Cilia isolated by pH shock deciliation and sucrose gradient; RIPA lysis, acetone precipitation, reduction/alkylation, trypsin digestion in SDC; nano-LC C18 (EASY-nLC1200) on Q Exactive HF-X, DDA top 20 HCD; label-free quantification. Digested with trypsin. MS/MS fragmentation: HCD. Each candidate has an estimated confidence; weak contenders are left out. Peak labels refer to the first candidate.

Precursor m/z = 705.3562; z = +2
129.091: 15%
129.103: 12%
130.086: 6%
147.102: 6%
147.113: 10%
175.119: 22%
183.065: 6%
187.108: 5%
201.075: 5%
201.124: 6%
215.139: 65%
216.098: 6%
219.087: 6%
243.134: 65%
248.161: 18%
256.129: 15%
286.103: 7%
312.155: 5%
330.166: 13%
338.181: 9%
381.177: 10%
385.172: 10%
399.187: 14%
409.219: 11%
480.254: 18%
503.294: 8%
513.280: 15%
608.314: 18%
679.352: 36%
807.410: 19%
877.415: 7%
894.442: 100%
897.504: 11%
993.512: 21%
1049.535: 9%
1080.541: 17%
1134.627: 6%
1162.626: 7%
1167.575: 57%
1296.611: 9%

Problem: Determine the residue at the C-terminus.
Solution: R (arginine).

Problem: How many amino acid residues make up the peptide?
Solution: It has 13 residues.

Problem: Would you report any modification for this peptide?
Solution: None.

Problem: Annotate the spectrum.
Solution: 175.119 = y1 | 338.181 = y2 | 409.219 = y3 | 480.254 = y4 | 608.314 = y5 | 679.352 = y6 | 807.410 = y7 | 894.442 = y8 | 993.512 = y9 | 1080.541 = y10 | 1167.575 = y11 | 1296.611 = y12 | 243.134 = b2 | 330.166 = b3 | 877.415 = y8-NH3 | 312.155 = b3-H2O | 399.187 = b4-H2O | 215.139 = a2 | 187.108 = internal SV | 216.098 = internal SQ

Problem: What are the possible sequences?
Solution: IESSVSQAQAAYR [confident, 99%]
Further peaks fit a co-eluting peptide: DLQRPPPSTGLTK/2 at m/z 705.39, with 147.113 = y1 | 248.161 = y2 | 513.280 = b4 | 897.504 = y9 | 1049.535 = b10 | 1162.626 = b11